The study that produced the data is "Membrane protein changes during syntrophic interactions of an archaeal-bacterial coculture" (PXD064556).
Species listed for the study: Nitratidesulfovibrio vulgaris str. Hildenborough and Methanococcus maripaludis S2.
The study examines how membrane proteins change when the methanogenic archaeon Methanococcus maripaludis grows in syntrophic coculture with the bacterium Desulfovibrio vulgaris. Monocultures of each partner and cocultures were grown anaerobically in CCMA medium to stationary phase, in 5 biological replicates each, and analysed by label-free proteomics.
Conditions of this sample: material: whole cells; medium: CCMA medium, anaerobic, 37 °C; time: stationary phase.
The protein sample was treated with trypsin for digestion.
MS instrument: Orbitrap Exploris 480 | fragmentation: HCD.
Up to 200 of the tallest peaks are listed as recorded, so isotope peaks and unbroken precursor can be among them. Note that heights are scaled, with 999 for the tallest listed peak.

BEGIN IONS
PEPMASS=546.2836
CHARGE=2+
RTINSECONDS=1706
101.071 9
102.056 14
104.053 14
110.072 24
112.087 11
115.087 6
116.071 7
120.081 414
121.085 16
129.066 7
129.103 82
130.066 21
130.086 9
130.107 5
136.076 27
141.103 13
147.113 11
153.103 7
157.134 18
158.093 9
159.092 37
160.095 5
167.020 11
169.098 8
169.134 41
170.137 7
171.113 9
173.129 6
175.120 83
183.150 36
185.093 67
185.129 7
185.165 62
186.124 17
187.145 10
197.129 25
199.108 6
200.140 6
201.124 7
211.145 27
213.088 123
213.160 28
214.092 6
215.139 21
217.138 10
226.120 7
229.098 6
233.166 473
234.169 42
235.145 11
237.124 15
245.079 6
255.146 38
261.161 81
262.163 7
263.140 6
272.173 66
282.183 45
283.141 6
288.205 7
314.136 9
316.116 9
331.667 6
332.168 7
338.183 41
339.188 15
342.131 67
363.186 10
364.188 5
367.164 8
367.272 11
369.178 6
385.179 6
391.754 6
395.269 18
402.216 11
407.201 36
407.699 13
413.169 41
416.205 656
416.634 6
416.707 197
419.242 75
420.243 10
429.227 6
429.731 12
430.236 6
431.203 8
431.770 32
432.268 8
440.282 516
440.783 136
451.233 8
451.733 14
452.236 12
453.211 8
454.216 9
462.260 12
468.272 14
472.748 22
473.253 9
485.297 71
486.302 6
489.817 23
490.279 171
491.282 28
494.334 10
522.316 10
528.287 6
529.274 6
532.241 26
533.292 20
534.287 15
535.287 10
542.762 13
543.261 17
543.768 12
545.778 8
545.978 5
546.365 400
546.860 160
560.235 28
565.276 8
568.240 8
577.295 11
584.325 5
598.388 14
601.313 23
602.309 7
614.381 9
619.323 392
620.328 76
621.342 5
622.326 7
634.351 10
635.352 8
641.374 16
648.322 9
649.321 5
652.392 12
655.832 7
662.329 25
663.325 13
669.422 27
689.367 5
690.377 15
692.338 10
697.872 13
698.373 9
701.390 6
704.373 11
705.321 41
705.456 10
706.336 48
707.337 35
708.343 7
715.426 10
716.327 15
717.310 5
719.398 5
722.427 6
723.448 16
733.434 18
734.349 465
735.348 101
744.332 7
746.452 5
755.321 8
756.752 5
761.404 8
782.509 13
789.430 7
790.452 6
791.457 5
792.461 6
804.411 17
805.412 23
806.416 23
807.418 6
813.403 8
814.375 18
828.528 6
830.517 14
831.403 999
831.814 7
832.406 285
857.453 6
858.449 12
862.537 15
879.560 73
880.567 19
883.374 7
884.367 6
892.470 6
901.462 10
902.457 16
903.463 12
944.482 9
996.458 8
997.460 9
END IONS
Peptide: FLPDEAFPR
Posterior probability: 99%
Other possibilities: n/a
Monoisotopic mass: 1090.5447 Da
Explained intensity: 61%
Cleavages seen: 8 of 8
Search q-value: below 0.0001
Taxon: Methanococcus maripaludis
Precursor neutral mass: 1090.553 Da
Order not shown by the fragments: none
Labelled peaks: 102.06 [E immonium], 112.09 [R-NH3 immonium], 120.08 [F immonium], 121.09 [F immonium+i], 158.09 [y(1)-NH3], 175.12 [y(1)], 183.15 [internal LP-CO], 185.09 [internal PD-CO], 211.15 [internal LP], 213.09 [internal PD], 214.09 [internal PD+i], 233.17 [a(2)], 234.17 [a(2)+i], 245.08 [internal DE], 255.15 [y(2)-NH3], 261.16 [b(2)], 262.16 [b(2)+i], 272.17 [y(2)], 316.12 [internal DEA], 342.13 [internal PDE], 402.22 [y(3)-NH3], 407.20 [y(7)-H2O^2], 407.70 [y(7)-H2O^2+i], 413.17 [internal PDEA], 416.21 [y(7)^2], 416.71 [y(7)^2+i], 419.24 [y(3)], 420.24 [y(3)+i], 472.75 [y(8)^2], 473.25 [y(8)^2+i], 490.28 [y(4)], 491.28 [y(4)+i], 560.24 [internal PDEAF], 601.31 [y(5)-H2O], 619.32 [y(5)], 620.33 [y(5)+i], 734.35 [y(6)], 735.35 [y(6)+i], 814.38 [y(7)-NH3], 831.40 [y(7)], 832.41 [y(7)+i], 944.48 [y(8)]